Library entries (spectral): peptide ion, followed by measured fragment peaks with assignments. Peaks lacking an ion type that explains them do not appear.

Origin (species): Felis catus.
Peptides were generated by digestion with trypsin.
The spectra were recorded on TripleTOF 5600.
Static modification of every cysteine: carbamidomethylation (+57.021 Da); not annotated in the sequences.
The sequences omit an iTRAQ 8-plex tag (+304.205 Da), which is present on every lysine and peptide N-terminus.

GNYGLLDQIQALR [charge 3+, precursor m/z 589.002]
> 136.075 64 "imm. Y"
> 158.091 24 "y1-NH3+"
> 175.118 75 "y1+"
> 313.188 15 "int IQA"
> 342.203 13 "int LLD"
> 357.174 18 "int LDQ"
> 359.238 21 "y3+"
> 362.231 24 "b1+"
> 448.280 10 "a2+"
> 470.268 20 "y4-NH3+"
> 476.273 91 "b2+"
> 487.302 41 "y4+"
> 600.384 25 "y5+"
> 611.353 21 "a3+"
> 639.330 20 "b3+"
> 696.360 100 "b4+"
> 711.416 17 "y6-NH3+"
> 728.437 37 "y6+"
> 781.451 27 "a5+"
> 809.450 34 "b5+"
> 826.447 11 "y7-NH3+"
> 843.463 43 "y7+"
> 956.550 24 "y8+"
> 1037.536 9 "b7+"
Confidence in the match: high

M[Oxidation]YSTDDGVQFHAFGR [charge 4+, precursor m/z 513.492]
> 110.072 36 "imm. H"
> 136.076 100 "imm. Y"
> 158.089 13 "y1-NH3+"
> 175.120 23 "y1+"
> 215.117 15 "y2-NH3+"
> 232.137 12 "y2+"
> 294.154 9 "y5++"
> 305.213 33 "cleaved tag"
> 314.099 5 "int TDD-H2O"
> 332.109 6 "int TDD"
> 338.161 8 "y12++++"
> 379.210 17 "y3+"
> 389.131 7 "int TDDG"
> 450.253 52 "y4+"
> 452.248 62 "b1+"
> 570.274 10 "y5-NH3+"
> 587.305 47 "y5+"
> 615.303 11 "b2+"
> 734.369 20 "y6+"
> 845.395 12 "y7-NH3+"
> 862.439 42 "y7+"
> 1018.534 10 "y9+"
> 1133.554 5 "y10+"
Confidence in the match: high

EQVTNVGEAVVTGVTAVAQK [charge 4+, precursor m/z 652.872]
> 258.111 45 "int GEA"
> 258.146 26 "int VTG"
> 300.156 12 "int EAV"
> 434.253 87 "b1+"
> 451.319 93 "y1+"
> 544.304 15 "b2-H2O+"
> 562.320 100 "b2+"
> 579.383 17 "y2+"
> 650.417 48 "y3+"
> 661.379 72 "b3+"
> 744.417 26 "b4-H2O+"
> 749.472 22 "y4+"
> 762.435 17 "b4+"
> 848.475 12 "a5+"
> 858.468 16 "b5-H2O+"
> 858.482 12 "y15-NH3++"
> 859.438 16 "b5-NH3+"
> 876.472 87 "b5+"
> 975.545 21 "b6+"
> 1032.559 10 "b7+"
> 1232.663 23 "b9+"
Confidence in the match: high

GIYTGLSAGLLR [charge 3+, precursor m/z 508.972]
> 136.076 61 "imm. Y"
> 158.092 7 "y1-NH3+"
> 175.119 30 "y1+"
> 201.123 3 "int LS"
> 242.150 7 "int AGL"
> 271.178 18 "y2-NH3+"
> 288.203 5 "y2+"
> 305.212 13 "cleaved tag"
> 362.233 100 "b1+"
> 384.262 3 "y3-NH3+"
> 441.284 5 "y4-NH3+"
> 447.320 34 "a2+"
> 458.308 30 "y4+"
> 475.320 81 "b2+"
> 512.323 2 "y5-NH3+"
> 529.343 21 "y5+"
> 598.379 5 "y6-H2O+"
> 610.384 6 "a3+"
> 616.382 46 "y6+"
> 638.372 13 "b3+"
> 721.424 5 "b4-H2O+"
> 729.464 6 "y7+"
> 739.431 3 "b4+"
> 768.472 5 "y8-H2O+"
> 778.442 3 "b5-H2O+"
> 786.481 24 "y8+"
> 796.462 9 "b5+"
> 887.543 4 "y9+"
Confidence in the match: high

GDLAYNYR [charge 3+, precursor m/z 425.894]
> 136.077 55 "imm. Y"
> 158.088 17 "y1-NH3+"
> 175.120 61 "y1+"
> 321.156 26 "y2-NH3+"
> 338.183 87 "y2+"
> 477.257 100 "b2+"
> 562.359 20 "a3+"
> 590.336 32 "b3+"
> 615.277 11 "y4+"
> 661.369 15 "b4+"
> 686.332 10 "y5+"
Confidence in the match: high